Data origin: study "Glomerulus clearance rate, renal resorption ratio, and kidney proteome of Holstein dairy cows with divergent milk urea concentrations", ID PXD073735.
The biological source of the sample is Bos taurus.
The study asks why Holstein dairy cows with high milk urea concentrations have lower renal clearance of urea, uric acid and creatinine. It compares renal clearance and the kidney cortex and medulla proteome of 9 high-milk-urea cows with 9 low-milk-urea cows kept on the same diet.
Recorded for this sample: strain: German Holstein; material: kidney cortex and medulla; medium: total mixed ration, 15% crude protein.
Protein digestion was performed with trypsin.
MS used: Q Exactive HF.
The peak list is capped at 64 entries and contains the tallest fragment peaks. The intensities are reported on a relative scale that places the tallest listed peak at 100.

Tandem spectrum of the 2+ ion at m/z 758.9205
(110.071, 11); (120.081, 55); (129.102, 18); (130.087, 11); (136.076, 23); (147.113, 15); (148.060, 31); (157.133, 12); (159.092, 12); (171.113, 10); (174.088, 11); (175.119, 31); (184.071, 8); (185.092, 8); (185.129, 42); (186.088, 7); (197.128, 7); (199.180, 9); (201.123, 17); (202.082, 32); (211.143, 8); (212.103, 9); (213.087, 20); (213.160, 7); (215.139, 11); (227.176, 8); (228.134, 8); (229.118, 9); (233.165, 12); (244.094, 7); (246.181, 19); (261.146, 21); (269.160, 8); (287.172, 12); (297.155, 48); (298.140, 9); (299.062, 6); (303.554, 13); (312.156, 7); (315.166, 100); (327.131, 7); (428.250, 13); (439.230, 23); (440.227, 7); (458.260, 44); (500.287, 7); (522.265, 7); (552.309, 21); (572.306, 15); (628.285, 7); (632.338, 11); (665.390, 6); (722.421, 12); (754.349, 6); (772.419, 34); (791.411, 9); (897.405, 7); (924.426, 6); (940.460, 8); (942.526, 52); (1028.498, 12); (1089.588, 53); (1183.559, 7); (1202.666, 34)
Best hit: NSIIFGISLNPDVK, 0.99
Mods: none
Elemental formula: C69H113N17O21
Calculated mass: 1515.8297 Da
Precursor mass error: -2.1 ppm
Cleavages seen: 10 of 13
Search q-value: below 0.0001
Source protein: Low-density lipoprotein receptor-related protein 2 (LRP2, F1N6H1)
Species: Bos taurus
Assigned peaks:
315.166,b(3)
120.081,immonium F
1089.588,y(10)
942.526,y(9)
297.155,b(3)-H2O
458.260,y(4)
772.419,y(7)
1202.666,y(11)
202.082,b(2)
213.087,int(PD)
246.181,y(2)
129.102,y(1)-H2O
201.123,int(SI)
572.306,y(5)
147.113,y(1)
428.250,b(4)
287.172,a(3)
174.088,a(2)
130.087,y(1)-NH3
632.338,b(6)
171.113,int(GI)
298.140,b(3)-NH3
199.180,int(II-CO)
212.103,int(NP)
227.176,int(II)
184.071,b(2)-H2O
185.092,int(PD-CO)
228.134,int(LN)
327.131,int(NPD)
312.156,int(PDV)